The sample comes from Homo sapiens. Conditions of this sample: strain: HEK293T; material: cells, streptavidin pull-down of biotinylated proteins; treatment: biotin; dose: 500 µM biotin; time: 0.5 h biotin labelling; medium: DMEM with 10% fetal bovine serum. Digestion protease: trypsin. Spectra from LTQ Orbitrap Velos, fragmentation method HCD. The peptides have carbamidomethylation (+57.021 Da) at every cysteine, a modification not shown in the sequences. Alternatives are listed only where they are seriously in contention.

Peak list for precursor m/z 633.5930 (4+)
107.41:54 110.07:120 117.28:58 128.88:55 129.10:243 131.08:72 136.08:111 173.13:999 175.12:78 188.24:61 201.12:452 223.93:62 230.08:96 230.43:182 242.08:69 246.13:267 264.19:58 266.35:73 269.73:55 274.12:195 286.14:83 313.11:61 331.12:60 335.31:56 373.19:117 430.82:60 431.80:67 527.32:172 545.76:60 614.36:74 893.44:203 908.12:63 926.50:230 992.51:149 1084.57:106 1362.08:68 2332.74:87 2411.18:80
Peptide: SLLGDSAPTLHLNKGTPSQSPVVGR [fairly confident, 90%]
Monoisotopic mass: 2530.3503 Da
Precursor mass error: -2.9 ppm
Matched intensity: 46%
Bonds covered: 6 of 24
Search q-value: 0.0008
Protein's organism: Homo sapiens
Order taken from the database: S1-L2, L3-K14, G15-T16, P17-Q19, P21-G24
Annotation: a2 173.13, b2 201.12, y9 926.50, y5 527.32, immonium H 110.07, y11 1084.57, int. LGD 286.14, y1 175.12, y6 614.36, int. GDSA 331.12